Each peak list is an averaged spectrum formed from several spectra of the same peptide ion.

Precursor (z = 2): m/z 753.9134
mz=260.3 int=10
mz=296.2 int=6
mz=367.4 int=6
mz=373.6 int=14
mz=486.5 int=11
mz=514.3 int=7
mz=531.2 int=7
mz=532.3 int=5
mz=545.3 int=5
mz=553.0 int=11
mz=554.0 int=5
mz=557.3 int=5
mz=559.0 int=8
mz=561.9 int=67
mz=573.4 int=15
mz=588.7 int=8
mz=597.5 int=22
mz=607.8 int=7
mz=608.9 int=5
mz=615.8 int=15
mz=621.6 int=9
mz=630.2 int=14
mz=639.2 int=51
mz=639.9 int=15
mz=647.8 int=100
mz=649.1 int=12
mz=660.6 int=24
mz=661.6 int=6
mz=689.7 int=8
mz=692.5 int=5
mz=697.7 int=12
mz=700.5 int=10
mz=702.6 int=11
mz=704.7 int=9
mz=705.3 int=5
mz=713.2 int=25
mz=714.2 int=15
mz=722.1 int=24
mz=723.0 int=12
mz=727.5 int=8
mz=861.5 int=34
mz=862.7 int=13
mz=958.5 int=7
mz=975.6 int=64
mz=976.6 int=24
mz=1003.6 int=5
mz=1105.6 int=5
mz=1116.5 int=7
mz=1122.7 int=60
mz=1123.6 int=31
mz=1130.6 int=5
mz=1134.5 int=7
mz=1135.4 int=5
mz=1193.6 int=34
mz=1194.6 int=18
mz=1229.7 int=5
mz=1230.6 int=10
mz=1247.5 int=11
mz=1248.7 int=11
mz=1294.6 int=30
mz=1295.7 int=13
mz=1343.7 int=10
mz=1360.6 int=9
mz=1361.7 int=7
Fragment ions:
mz,ion
260.3,y2 +LK
486.5,y4 +LL
573.4,y5 +S
660.6,y6 +S
861.5,y8 +NS
975.6,y9 +N
1122.7,y10 +M[+15.9949]
561.9,y10(2+)
1193.6,y11 +A
597.5,y11(2+)
1294.6,y12 +T
647.8,y12(2+)
697.7,y13(2+) +V
1134.5,b11
1247.5,b12 +L
1360.6,b13 +L
958.5,y9-NH3
1105.6,y10-NH3
553.0,y10-H2O(2+)
296.2,b3-H2O
367.4,b4-H2O
514.3,b5-H2O
1003.6,b10-H2O
1116.5,b11-H2O
1229.7,b12-H2O
1230.6,b12-NH3
1343.7,b13-NH3
661.6,y6+i
976.6,y9+i
1123.6,y10+i
1135.4,b11+i
1194.6,y11+i
1248.7,b12+i
1295.7,y12+i
1361.7,b13+i
Putative peptide: LVTAM[+15.9949]NNSSSLLLK (confident)
Modified residues: oxidation on M5
Monoisotopic mass: 1505.8123 Da
Bonds covered: 12 of 13
Protein match: Sensor histidine kinase RcsC (rcsC, P0DMC5)
Protein positions: 507-520
Taxon: Escherichia coli

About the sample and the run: Species: Escherichia coli. Fragmentation was carried out by CID. Fragment tolerance: 0.5 m/z.